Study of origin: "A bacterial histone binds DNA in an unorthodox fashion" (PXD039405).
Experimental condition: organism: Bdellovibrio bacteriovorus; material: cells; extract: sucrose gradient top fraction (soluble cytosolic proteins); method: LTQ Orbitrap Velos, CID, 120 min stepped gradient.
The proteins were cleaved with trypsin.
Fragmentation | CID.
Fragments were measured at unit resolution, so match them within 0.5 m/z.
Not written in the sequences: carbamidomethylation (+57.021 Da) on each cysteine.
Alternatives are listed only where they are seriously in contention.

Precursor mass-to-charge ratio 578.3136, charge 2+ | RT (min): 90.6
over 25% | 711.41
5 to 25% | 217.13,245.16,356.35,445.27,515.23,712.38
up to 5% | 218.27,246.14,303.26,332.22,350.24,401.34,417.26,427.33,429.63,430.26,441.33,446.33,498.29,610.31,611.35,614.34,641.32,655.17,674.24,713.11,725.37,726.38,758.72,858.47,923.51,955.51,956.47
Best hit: LSPFPVPNER, probability 0.99
Calculated mass: 1154.6084 Da | Matched intensity: 75% | Cleavages seen: 5 of 9 | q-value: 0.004 | Protein: Adventurous gliding motility protein U (B9G79_11430, A0A1Z3N9J3) | Position in protein: 109-118 | Neutral mass: 1154.613 Da | Residues the ladder does not order: L1-S2, P7-R10
Peak assignments: 515.23 y4 | 614.34 y5 | 711.41 y6 | 356.35 y6++ | 858.47 y7 | 429.63 y7++ | 955.51 y8 | 445.27 b4 | 641.32 b6 | 417.26 a4 | 446.33 b4 13C | 712.38 y6 13C | 956.47 y8 13C